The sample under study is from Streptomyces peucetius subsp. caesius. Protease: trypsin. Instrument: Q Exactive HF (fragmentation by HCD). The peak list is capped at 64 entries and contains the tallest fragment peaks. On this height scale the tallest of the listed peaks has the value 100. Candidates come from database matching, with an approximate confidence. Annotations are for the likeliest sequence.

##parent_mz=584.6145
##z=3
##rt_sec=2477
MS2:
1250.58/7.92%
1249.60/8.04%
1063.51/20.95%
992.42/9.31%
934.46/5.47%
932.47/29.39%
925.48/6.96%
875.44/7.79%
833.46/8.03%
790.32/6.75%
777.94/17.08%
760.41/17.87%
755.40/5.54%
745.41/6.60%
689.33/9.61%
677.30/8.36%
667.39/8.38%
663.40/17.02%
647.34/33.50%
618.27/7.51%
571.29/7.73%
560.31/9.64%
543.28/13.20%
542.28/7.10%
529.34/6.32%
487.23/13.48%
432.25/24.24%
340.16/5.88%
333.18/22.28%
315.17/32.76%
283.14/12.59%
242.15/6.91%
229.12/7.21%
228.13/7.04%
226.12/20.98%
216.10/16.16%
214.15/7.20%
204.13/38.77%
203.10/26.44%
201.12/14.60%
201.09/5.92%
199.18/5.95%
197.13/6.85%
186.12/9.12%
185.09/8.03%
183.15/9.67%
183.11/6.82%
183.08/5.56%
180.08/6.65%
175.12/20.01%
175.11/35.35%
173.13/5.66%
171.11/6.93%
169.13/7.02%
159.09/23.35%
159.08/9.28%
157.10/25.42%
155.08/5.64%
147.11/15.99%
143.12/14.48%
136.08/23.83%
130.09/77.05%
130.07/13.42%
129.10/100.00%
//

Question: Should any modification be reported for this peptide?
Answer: No modification to report.

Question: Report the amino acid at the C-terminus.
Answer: K, lysine.

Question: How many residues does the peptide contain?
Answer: The peptide is 16 residues long.

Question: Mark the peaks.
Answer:
y1: 147.11
y2: 204.13
y3: 333.18
y4: 432.25
y5: 560.31
y6: 647.34
y7: 760.41
y8: 875.44
y9: 932.47
y10: 1063.51
y11: 1249.60
b2: 203.10
b6: 689.33
b9: 992.42
y1-H2O: 129.10
y1-NH3: 130.09
y2-H2O: 186.12
y3-H2O: 315.17
y5-NH3: 543.28
b2-H2O: 185.09
a2: 175.11
internal TG: 159.08
internal LS-CO: 173.13
internal LS-H2O: 183.11
internal LS: 201.12
internal SQ: 216.10
internal QV: 228.13
internal DL: 229.12
internal GDKW: 487.23
imm W: 159.09

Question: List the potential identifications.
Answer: TTGDKWMGDLSQVEGK (firm)

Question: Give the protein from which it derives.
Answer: Porphobilinogen deaminase (hemC, A0ABY6I6J3), residues 43 to 58.

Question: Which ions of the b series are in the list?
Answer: b2, b6 and b9.